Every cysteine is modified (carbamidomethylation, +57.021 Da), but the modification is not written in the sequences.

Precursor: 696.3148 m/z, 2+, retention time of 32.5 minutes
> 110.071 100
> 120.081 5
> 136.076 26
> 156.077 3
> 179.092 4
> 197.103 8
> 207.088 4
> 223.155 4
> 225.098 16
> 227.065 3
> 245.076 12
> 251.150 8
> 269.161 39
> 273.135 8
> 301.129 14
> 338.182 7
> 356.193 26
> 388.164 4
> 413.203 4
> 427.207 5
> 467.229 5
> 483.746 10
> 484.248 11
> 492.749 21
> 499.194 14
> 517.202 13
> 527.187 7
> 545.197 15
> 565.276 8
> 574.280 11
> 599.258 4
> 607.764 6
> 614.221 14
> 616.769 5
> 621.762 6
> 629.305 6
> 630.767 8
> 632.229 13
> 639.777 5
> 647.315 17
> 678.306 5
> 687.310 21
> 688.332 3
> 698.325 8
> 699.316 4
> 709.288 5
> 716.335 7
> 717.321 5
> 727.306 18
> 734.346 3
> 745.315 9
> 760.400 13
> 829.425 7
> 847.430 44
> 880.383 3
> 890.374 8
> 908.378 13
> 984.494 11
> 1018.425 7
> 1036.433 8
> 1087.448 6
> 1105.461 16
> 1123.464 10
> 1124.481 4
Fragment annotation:
110.071 imm(H)
136.076 imm(Y)
197.103 HS-CO internal
207.088 HS-H2O internal
225.098 HS internal
227.065 b2-H2O
245.076 b2
251.150 y2-H2O
269.161 y2
273.135 YH-CO internal
301.129 YH internal
338.182 y3-H2O
356.193 y3
388.164 YHS internal
467.229 y4-NH3
483.746 y8-H2O 2+
484.248 y4
492.749 y8 2+
517.202 a4
527.187 b4-H2O
545.197 b4
565.276 y9-H2O 2+
574.280 y9 2+
614.221 b5-H2O
621.762 b10-H2O 2+
629.305 y5-H2O
630.767 b10 2+
632.229 b5
647.315 y5
687.310 prec-H2O 2+
717.321 a6
727.306 b6-H2O
745.315 b6
760.400 y6
829.425 y7-H2O
847.430 y7
880.383 a7
890.374 b7-H2O
908.378 b7
984.494 y8
1018.425 b8-H2O
1036.433 b8
1105.461 b9-H2O
1123.464 b9
Shortlist:
1. EDYHSLYQSHL, probability 99%
Modifications: none | Molecular formula: C62H86N16O21 | Precursor mass error: -0.2 ppm | Share of listed intensity explained: 86% | Precursor neutral mass: 1390.615 Da | Residues the ladder does not order: E1-D2

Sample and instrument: Ions fragmented via HCD. These are synthetic peptides, not a digest.